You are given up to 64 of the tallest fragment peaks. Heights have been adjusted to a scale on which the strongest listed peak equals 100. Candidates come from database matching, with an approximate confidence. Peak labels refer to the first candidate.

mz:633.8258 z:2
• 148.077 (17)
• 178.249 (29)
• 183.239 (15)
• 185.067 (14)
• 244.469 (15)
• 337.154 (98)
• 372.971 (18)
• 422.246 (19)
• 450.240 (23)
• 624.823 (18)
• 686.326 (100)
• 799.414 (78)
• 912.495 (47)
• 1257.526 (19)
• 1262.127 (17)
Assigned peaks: 686.33 -> y6+, 799.41 -> y7+ +I, 912.50 -> y8+ +L, 337.15 -> b3-H2O+, 450.24 -> b4-H2O+, 624.82 -> precursor-H2O++
Top candidate: EPQLITEGHSR
Probability: 90%
PTMs: none
Elemental formula: C53H87N17O19
Precursor mass error: +0.5 ppm
Share of listed intensity explained: 69%
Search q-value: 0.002
From protein: Calpain clp-1 (clp-1, P34308)

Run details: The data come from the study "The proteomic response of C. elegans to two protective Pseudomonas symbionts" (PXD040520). The sample derives from Caenorhabditis elegans. The digest was prepared with trypsin. Spectra from Orbitrap Fusion Lumos, fragmentation method HCD.